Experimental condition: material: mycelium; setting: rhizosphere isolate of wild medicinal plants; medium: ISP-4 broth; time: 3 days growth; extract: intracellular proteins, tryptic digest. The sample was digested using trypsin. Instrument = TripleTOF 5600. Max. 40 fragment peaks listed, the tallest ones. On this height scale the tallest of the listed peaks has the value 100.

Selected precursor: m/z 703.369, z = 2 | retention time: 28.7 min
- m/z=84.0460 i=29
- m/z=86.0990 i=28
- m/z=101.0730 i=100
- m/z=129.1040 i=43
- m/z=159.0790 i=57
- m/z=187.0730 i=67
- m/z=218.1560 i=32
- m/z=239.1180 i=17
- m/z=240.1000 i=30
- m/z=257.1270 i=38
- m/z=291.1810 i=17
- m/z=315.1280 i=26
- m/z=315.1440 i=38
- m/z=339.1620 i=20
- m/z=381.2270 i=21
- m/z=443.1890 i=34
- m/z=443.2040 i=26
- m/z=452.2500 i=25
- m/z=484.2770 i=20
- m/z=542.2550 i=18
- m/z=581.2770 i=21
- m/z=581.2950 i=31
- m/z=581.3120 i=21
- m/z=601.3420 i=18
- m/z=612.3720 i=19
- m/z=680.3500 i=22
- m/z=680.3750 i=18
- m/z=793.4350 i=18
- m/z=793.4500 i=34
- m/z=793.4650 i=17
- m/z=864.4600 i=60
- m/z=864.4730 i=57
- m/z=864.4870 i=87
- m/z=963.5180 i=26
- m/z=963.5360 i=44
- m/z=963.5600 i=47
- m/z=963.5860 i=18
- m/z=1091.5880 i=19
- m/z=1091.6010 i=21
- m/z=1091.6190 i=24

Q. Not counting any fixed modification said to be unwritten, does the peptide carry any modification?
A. Modifications to report: none.

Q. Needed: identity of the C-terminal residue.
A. Lysine, K.

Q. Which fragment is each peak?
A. 864.49 is y8; 187.07 is b2; 159.08 is a2; 963.56 is y9; 129.10 is y1-H2O; 793.45 is y7; 443.19 is b4; 581.30 is y5; 84.05 is immonium E-H2O; 86.10 is immonium L/I; 315.13 is b3; 452.25 is y4; 680.35 is y6; 1091.60 is y10; 542.26 is b5; 601.34 is y11-H2O 2+

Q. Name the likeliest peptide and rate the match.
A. {"DAQQVALVEAYAK": "99%"}

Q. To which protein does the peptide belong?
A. Aconitate hydratase (SGL43_02042, A0ABN8UXH5), residues 324 to 336.